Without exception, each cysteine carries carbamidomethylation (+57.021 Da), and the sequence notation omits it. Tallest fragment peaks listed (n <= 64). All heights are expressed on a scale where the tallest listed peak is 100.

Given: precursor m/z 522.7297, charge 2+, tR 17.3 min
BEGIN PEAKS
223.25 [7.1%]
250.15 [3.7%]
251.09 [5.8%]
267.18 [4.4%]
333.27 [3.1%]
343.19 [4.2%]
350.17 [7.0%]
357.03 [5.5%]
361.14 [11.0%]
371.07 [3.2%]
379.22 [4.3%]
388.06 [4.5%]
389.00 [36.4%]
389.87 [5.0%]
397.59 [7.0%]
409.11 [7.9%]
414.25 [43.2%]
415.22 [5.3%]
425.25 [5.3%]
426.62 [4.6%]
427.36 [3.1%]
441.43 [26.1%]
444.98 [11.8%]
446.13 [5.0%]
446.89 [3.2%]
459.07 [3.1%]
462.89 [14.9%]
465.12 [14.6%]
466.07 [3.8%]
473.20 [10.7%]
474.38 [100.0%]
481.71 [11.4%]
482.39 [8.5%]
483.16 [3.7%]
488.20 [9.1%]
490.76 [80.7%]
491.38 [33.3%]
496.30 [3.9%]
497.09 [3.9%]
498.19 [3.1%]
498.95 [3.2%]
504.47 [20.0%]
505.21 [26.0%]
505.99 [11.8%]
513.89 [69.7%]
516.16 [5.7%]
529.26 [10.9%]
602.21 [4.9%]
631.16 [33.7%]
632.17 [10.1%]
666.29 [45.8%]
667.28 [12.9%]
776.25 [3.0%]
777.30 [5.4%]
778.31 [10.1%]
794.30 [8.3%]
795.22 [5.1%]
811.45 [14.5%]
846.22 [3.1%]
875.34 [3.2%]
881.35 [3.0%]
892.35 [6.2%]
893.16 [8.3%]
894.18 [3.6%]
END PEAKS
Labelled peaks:
267.18 y2
414.25 y3
529.26 y4
666.29 y5
794.30 y6
881.35 y7
441.43 y7^2
251.09 b2
379.22 b3
516.16 b4
631.16 b5
778.31 b6
892.35 b7
250.15 y2-NH3
777.30 y6-NH3
361.14 b3-H2O
875.34 b7-NH3
513.89 p-H2O^2
415.22 y3+i
632.17 b5+i
667.28 y5+i
795.22 y6+i
Peptide call: YSQHDM[Oxidation]NK[Label:13C(6)] [99%]
Precursor mass error: +1.0 ppm; Share of listed intensity explained: 39%; Bonds covered: 7 of 7; From protein: Annexin A1 (Anxa1, P10107); Protein positions: 243-250; Taxon: Mus musculus; Stretches of unproven order: none

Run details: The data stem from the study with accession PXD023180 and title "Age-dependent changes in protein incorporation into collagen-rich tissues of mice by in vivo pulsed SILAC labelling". Sample from Mus musculus. Conditions of this sample: treatment: pulsed SILAC heavy lysine diet. The protein sample was treated with trypsin for digestion. Fragmentation was done with CID. Expect fragment mass errors of up to 0.5 m/z.